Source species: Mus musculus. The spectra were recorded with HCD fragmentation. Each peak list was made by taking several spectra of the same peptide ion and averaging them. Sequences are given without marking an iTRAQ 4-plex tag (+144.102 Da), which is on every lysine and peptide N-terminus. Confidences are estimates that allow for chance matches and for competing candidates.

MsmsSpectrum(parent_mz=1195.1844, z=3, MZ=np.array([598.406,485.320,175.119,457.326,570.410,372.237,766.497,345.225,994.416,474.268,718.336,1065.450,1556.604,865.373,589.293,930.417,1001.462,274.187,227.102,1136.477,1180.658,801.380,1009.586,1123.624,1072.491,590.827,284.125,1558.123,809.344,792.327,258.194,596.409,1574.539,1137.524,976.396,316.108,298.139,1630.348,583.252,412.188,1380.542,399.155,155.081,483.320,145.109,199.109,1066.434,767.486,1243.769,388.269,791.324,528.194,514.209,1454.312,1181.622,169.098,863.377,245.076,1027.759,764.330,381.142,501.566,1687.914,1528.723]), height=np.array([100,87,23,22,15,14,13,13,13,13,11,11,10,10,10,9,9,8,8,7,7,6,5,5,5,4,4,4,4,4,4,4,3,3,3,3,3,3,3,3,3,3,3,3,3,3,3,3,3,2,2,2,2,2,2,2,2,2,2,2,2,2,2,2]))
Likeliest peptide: LGGLLPAGGENGPEATDVS[+79.9663]DEDEAAEM[+15.9949]EDEAVR
Reliability: 70%
Other candidates: LGGLLPAGGENGPEAT[+79.9663]DVSDEDEAAEM[+15.9949]EDEAVR, probability 25%
The doubt is over which residue is modified.
Organism: Mus musculus
Labelled peaks, assuming the first: 145.109 tag ion, 155.081 internal GP, 169.098 internal PA, 175.119 y1, 199.109 internal PE-CO, 227.102 internal PE, 245.076 internal DE, 258.194 b1, 274.187 y2, 284.125 internal GPE, 298.139 internal PEA, 345.225 y3, 372.237 b3, 412.188 internal PAGGE, 457.326 a4, 474.268 y4, 485.320 b4, 514.209 internal PEATD, 570.410 a5, 589.293 y5, 598.406 b5, 718.336 y6, 766.497 b7, 801.380 y7-CH4SO, 865.373 y7, 930.417 y8-CH4SO, 976.396 y8-H2O, 994.416 y8, 1001.462 y9-CH4SO, 1009.586 b10, 1065.450 y9, 1072.491 y10-CH4SO, 1123.624 b11, 1136.477 y10, 1180.658 b12